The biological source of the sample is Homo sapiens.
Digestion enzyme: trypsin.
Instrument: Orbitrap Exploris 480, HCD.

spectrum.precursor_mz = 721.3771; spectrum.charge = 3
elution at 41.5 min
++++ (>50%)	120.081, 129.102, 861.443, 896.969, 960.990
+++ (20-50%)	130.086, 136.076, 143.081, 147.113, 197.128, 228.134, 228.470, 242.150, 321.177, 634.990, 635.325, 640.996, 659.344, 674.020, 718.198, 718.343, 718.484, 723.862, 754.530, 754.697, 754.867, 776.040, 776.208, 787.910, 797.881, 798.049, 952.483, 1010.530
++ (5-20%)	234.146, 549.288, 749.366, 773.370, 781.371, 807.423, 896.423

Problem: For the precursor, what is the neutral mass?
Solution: The neutral mass is 2161.109 Da, from (m/z − 1.00728) × 3.

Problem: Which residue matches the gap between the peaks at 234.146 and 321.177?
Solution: Spacing 87.031 -> serine (S), residue mass 87.032.

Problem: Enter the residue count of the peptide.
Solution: 20 amino acid residues.

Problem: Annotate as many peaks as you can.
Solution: {"immonium F": 120.081, "y1-18": 129.102, "y1-17": 130.086, "b2": 143.081, "y1": 147.113, "internal VQ": 228.134, "y2": 234.146, "b3": 242.150, "y3": 321.177, "y5": 549.288, "y17^3": 640.996, "y12^2": 659.344, "y18^3": 674.020, "y13^2": 723.862, "y7": 749.366, "y14^2": 787.910, "b15^2": 807.423, "y15^2": 861.443, "y16^2": 896.969, "y17-17^2": 952.483, "y17^2": 960.990, "y18^2": 1010.530}

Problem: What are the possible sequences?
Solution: AAVQAFKEARQNVAEVESSK, 99%